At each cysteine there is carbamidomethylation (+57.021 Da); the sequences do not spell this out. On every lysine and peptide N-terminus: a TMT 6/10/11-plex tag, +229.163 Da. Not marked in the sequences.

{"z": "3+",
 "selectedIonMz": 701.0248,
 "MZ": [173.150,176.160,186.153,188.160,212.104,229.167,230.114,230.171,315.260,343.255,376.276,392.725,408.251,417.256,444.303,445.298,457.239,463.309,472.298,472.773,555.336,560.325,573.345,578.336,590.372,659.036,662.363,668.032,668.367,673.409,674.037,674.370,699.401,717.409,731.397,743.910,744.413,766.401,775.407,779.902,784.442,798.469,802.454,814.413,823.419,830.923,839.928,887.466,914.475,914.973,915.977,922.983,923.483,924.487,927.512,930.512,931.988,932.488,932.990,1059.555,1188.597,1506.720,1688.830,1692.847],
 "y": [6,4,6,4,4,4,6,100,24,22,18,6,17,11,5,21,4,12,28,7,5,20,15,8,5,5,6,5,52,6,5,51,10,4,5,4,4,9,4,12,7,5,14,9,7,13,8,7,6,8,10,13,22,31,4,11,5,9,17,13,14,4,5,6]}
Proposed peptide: IETQTQEEVRDS[+79.9663]K (secure)
PTMs: phosphorylation on S12 | Calculated mass: 2100.0506 Da | Bonds covered: 9 of 12 | Protein match: Secretogranin-2 (Scg2, Q03517) | Residues: 259-271 | Organism: Mus musculus
Ions assigned: 212.10 [internal TQ-H2O]; 230.11 [internal TQ]; 230.17 [tag ion]; 315.26 [a1]; 343.26 [b1]; 376.28 [y1]; 408.25 [y5-H3PO4^2]; 444.30 [a2]; 445.30 [y2-H3PO4]; 457.24 [y5^2]; 472.30 [b2]; 472.77 [y6-H3PO4^2]; 555.34 [b3-H2O]; 560.33 [y3-H3PO4]; 573.35 [b3]; 668.37 [prec-H3PO4^3]; 766.40 [y11-H3PO4^2]; 779.90 [b11^2]; 784.44 [b5-H2O]; 802.45 [b5]; 830.92 [y12-H3PO4^2]; 930.51 [b6]; 1059.56 [b7]; 1188.60 [b8]

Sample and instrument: This one is from Mus musculus. Sample details: strain: C57BL/6J; material: pancreatic islets.